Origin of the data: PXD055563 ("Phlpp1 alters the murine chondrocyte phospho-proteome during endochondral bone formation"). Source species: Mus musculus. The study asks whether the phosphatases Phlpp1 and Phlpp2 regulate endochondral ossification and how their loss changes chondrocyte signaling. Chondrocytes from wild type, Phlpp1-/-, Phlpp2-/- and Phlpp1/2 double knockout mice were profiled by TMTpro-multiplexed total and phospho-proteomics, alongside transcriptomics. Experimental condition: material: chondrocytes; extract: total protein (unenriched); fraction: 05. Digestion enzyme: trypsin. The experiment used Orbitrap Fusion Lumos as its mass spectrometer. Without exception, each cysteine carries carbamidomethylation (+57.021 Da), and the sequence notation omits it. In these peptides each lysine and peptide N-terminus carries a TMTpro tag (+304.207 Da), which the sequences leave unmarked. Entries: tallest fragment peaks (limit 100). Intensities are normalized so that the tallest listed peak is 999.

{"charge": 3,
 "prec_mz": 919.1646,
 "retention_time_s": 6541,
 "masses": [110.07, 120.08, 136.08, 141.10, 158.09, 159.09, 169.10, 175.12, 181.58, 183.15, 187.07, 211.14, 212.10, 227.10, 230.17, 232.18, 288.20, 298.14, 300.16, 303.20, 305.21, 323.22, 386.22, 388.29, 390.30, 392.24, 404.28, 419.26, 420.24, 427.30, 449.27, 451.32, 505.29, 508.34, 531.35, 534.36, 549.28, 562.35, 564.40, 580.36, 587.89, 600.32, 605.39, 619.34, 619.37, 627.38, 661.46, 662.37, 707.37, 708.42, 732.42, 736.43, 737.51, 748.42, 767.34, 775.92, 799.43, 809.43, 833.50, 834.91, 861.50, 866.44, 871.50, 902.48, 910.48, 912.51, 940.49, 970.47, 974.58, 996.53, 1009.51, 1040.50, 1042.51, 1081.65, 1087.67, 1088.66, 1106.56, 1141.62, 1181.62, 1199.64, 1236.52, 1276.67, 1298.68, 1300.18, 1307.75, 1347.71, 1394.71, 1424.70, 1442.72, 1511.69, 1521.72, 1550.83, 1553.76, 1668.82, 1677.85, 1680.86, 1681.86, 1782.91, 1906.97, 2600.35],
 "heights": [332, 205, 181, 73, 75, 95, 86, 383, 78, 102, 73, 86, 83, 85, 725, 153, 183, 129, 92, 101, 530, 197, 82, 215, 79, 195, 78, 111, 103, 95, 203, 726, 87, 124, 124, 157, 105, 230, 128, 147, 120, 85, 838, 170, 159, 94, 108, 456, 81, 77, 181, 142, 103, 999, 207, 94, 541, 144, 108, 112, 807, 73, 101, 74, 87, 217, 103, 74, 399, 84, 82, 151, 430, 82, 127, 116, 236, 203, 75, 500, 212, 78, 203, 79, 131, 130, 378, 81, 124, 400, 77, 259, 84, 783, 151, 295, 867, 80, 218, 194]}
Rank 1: none found
Measured neutral mass: 2754.472 Da